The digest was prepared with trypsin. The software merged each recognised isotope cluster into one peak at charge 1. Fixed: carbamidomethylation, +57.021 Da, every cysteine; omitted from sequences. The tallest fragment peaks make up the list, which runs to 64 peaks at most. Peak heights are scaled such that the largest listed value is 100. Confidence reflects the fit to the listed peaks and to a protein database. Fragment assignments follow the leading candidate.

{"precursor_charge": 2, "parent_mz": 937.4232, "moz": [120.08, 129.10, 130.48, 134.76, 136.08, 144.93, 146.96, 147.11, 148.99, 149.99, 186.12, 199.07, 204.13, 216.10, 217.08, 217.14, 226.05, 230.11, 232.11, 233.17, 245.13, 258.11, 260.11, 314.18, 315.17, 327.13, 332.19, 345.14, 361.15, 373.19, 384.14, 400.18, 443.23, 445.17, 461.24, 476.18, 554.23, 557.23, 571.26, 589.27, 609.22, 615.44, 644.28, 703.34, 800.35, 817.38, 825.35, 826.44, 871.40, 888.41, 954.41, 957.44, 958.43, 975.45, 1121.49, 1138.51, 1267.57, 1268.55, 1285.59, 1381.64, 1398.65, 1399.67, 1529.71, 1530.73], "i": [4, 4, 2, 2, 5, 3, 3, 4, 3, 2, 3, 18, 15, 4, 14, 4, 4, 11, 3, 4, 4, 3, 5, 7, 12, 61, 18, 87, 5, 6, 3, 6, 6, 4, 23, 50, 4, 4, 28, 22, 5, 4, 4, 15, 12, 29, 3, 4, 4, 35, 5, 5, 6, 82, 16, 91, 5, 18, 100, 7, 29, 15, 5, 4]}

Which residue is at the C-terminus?
Lysine [K].

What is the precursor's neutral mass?
The expression (m/z − 1.00728) × 2 evaluates to 1872.832 Da.

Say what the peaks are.
m/z 147.11: y1
m/z 204.13: y2
m/z 332.19: y3
m/z 461.24: y4
m/z 703.34: y6
m/z 817.38: y7
m/z 888.41: y8
m/z 975.45: y9
m/z 1138.51: y10
m/z 1285.59: y11
m/z 1529.71: y13
m/z 217.08: b2
m/z 345.14: b3
m/z 476.18: b4
m/z 129.10: y1-H2O
m/z 186.12: y2-H2O
m/z 314.18: y3-H2O
m/z 315.17: y3-NH3
m/z 443.23: y4-H2O
m/z 800.35: y7-NH3
m/z 957.44: y9-H2O
m/z 958.43: y9-NH3
m/z 1121.49: y10-NH3
m/z 1267.57: y11-H2O
m/z 1268.55: y11-NH3
m/z 1381.64: y12-NH3
m/z 199.07: b2-H2O
m/z 327.13: b3-H2O
m/z 571.26: b5-H2O
m/z 217.14: int. ML-CO
m/z 230.11: int. TQ
m/z 245.13: int. ML
m/z 258.11: int. QE
m/z 260.11: int. QM
m/z 361.15: int. TQM
m/z 373.19: int. QML
m/z 120.08: immonium F
m/z 136.08: immonium Y

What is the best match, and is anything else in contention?
1. DTQMLFYSANNQEQGK, probability 0.99

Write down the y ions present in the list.
y1, y2, y3, y4, y6, y7, y8, y9, y10, y11 and y13.

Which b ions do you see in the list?
b2, b3 and b4.